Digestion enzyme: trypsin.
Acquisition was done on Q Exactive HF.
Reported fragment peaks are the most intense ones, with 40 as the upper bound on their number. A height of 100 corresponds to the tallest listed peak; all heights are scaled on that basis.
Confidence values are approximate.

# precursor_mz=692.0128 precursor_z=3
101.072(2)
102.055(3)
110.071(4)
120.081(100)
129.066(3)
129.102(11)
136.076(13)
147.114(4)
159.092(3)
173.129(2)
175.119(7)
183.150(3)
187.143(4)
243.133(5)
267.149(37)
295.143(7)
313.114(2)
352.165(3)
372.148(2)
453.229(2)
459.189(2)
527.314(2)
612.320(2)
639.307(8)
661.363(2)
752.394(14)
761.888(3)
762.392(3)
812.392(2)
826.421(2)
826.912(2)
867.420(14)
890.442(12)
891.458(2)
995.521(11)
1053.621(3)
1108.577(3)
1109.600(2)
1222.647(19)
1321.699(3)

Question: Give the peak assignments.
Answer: 175.12 y1, 453.23 y3, 639.31 y4, 752.39 y5, 867.42 y6, 995.52 y7, 1108.58 y8, 1222.65 y9, 1321.70 y10, 661.36 y10^2+, 761.89 y12^2+, 826.42 y13^2+, 890.44 y15^2+, 295.14 b2, 352.17 b3, 267.15 a2, 101.07 int GA-CO, 129.07 int GA, 102.06 imm. E, 120.08 imm. F, 159.09 imm. W, 762.39 y12^2+ 13C

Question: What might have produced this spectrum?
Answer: FFGAENSVNLKDIWMFR
Probability correct: 0.99
Lower-ranked matches: -